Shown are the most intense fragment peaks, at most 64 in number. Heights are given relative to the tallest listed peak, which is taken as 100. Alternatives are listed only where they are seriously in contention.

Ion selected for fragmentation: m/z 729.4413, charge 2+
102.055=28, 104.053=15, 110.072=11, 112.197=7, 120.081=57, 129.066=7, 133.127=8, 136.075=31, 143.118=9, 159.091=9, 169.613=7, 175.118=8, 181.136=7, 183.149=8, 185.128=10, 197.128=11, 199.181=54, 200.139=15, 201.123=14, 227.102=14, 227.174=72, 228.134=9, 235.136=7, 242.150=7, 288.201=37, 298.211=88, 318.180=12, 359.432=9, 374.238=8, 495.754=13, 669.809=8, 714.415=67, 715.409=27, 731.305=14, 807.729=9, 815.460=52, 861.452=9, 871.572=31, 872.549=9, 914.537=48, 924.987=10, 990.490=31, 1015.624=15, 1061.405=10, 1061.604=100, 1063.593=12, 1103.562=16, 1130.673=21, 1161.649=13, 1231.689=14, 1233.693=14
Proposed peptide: LLAVFVTPLTDLR
Estimated probability: 99%
Close rivals: n/a
Modifications: none | Formula: C69H116N16O18 | Backbone bonds with an ion: 8 of 12 | Protein: DNA mismatch repair protein Msh2 (MSH2, P43246) | Residues: 432-444 | Organism: Homo sapiens
Fragment annotation: 175.118 -> y1+, 288.201 -> y2+, 714.415 -> y6+, 815.460 -> y7+, 914.537 -> y8+, 1061.604 -> y9+, 1231.689 -> y11+, 227.174 -> b2+, 298.211 -> b3+, 199.181 -> a2+, 185.128 -> int. LA, 201.123 -> int. VT, 318.180 -> int. AVF, 120.081 -> imm F

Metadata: organism=Homo sapiens. Sample conditions: extract: diGly (K-epsilon-GG) ubiquitin remnant enrichment; method: triplex SILAC (light/medium/heavy), basic reversed-phase fractionation, Q Exactive; silac mix: light lenalidomide 1 uM, medium lenalidomide 0.1 uM, heavy DMSO; fraction: 6. The peptide ions were fragmented by HCD.